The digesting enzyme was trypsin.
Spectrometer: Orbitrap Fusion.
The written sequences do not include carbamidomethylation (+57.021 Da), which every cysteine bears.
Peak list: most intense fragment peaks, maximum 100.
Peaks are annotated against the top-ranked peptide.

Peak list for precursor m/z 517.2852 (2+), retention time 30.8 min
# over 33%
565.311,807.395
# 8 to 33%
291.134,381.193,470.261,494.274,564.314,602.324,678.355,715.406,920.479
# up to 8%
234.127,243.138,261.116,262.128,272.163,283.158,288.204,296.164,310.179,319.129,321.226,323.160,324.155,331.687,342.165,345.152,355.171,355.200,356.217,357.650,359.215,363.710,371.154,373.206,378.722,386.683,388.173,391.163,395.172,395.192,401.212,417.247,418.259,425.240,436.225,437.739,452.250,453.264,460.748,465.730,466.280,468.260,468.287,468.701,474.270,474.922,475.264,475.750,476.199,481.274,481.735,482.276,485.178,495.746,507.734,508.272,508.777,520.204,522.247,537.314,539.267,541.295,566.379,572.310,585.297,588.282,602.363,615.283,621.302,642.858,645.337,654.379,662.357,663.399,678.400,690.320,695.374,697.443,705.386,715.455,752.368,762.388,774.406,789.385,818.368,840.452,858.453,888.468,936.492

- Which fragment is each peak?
  288.204 y2+ | 417.247 y3+ | 564.314 y4+ | 678.355 y5+ | 807.395 y6+ | 920.479 y7+ | 460.748 y7++ | 356.217 b3+ | 470.261 b4+ | 789.385 y6-H2O+ | 395.192 y6-H2O++ | 452.250 b4-H2O+ | 508.777 precursor-NH3++ | 391.163 int(ENF) | 520.204 int(ENFE)

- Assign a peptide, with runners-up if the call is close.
  LIENFEIR, 99%

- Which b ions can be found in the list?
  b3 and b4.

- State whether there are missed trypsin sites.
  No.

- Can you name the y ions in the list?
  y2, y3, y4, y5, y6 and y7.